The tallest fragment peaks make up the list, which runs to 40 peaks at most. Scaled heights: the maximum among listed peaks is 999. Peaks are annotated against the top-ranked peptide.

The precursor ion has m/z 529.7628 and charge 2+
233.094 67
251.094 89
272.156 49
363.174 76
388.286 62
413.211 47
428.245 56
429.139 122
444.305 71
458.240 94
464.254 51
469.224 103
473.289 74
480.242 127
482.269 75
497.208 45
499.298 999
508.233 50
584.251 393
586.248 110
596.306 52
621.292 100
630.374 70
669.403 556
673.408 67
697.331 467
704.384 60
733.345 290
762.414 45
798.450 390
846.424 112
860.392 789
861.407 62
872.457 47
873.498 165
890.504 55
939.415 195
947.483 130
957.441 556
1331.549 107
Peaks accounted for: [(233.094, "a2"), (429.139, "b4-H2O"), (482.269, "y4-NH3"), (499.298, "y4"), (669.403, "y6"), (798.450, "y7")]
Candidate peptides:
  EMEGLPNLR, 80%
Neutral mass: 1057.511 Da

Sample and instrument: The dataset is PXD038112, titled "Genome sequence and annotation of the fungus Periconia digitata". The biological source of the sample is Periconia digitata. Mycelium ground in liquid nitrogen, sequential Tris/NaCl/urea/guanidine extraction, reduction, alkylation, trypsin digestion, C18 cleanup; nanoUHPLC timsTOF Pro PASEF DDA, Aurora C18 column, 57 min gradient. Sample details: strain: Y3 (CNCM I-4278); material: mycelium. The digesting enzyme was trypsin. Tandem mass spectra were obtained on timsTOF Pro.